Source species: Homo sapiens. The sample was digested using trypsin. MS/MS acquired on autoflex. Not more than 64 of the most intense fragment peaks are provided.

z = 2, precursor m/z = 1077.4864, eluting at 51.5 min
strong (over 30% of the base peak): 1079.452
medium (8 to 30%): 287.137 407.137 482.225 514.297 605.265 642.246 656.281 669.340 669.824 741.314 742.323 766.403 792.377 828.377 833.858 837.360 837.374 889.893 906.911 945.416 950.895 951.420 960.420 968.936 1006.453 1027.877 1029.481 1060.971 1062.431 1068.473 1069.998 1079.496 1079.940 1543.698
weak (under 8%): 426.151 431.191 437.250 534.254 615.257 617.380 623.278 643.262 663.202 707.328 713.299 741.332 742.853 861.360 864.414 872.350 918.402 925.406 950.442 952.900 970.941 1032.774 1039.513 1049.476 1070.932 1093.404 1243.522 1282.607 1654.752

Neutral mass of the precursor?
2152.958 Da, found by subtracting 1.00728 from the m/z and multiplying the difference by 2.

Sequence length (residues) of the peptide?
The peptide is 18 residues long.

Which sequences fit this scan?
VHTVMTLEQQDMVC(cam)YTAQ (confident, 99%)

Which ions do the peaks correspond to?
482.225 [y4], 642.246 [y5], 741.332 [y6], 872.350 [y7], 1243.522 [y10], 437.250 [b4], 669.340 [b6], 1039.513 [b9], 1282.607 [b11], 707.328 [b12++], 918.402 [b15++], 968.936 [b16++], 1654.752 [b14-H2O], 828.377 [b14-NH3++], 960.420 [b16-NH3++], 1068.473 [prec-H2O++]

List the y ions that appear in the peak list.
y4, y5, y6, y7 and y10.

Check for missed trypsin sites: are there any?
The peptide contains none.